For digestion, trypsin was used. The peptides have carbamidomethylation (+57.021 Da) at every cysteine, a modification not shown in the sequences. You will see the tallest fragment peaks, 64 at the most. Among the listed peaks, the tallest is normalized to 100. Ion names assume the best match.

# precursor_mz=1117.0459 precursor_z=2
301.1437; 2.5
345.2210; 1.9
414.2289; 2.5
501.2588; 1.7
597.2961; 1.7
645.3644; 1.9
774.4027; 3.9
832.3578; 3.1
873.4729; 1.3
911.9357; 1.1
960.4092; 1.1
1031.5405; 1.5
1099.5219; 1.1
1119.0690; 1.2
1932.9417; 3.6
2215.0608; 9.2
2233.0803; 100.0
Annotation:
  2233.0803 precursor
  774.4027 y_7
  1932.9417 y_18
  832.3578 b_8
  414.2289 b_4
  301.1437 b_3
  345.2210 y_3
  645.3644 y_6
  597.2961 b_6-H2O
  501.2588 b_5
  1031.5405 y_10
  873.4729 y_8
  960.4092 b_9
Peptide matches:
1. NSVISNGCQIEGTVENSVIGR (0.99)
Modifications: only the fixed ones
Chemical formula: C90H153N29O35S
Precursor error: -1.4 ppm
Cleavages seen: 10 of 20
Neutral mass: 2232.077 Da